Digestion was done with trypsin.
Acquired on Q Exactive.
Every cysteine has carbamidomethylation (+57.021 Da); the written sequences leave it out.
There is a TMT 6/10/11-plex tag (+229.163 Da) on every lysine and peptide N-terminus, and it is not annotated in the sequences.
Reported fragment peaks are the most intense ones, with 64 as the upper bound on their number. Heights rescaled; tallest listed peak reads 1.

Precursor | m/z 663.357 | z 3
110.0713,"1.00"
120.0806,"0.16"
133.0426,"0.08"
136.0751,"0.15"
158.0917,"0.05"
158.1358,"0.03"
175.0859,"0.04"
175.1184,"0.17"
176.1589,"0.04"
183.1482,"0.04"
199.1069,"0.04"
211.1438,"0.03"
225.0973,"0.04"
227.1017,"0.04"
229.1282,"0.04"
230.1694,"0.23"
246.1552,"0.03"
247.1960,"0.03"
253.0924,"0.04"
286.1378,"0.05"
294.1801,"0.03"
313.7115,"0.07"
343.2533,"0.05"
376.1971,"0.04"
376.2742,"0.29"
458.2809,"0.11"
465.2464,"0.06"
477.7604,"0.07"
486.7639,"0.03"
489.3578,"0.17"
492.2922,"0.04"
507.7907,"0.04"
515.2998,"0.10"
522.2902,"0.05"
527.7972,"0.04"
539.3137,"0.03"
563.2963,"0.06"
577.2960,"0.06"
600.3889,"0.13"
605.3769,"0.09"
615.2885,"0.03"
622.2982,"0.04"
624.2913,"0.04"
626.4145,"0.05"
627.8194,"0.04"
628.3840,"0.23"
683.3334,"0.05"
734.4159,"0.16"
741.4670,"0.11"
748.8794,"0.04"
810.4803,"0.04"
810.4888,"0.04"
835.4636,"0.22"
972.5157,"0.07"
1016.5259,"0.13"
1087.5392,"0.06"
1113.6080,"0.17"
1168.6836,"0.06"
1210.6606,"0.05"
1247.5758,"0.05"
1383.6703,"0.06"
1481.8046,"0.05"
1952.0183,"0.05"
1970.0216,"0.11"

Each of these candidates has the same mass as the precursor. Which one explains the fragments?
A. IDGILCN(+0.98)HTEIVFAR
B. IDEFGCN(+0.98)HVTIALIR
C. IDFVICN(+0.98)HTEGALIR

A

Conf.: 99%
Peaks accounted for: immonium H = 110.0713 | immonium F = 120.0806 | immonium C(cam) = 133.0426 | y1-NH3+ = 158.0917 | y1+ = 175.1184 | internal-N(+0.98)H-CO = 225.0973 | y2-NH3+ = 229.1282 | intact tag = 230.1694 | y2+ = 246.1552 | internal-N(+0.98)H = 253.0924 | internal-DGI = 286.1378 | b1+ = 343.2533 | y3-NH3+ = 376.1971 | b2+ = 458.2809 | y8-H2O++ = 477.7604 | y8++ = 486.7639 | y4+ = 492.2922 | b3+ = 515.2998 | b8++ = 577.2960 | a4+ = 600.3889 | y5+ = 605.3769 | y10-H2O++ = 615.2885 | y10++ = 624.2913 | b9++ = 627.8194 | b4+ = 628.3840 | b10-H2O++ = 683.3334 | y6+ = 734.4159 | b5+ = 741.4670 | b11++ = 748.8794 | y7+ = 835.4636 | y8+ = 972.5157 | b7+ = 1016.5259 | y9+ = 1087.5392 | y10+ = 1247.5758 | b10+ = 1383.6703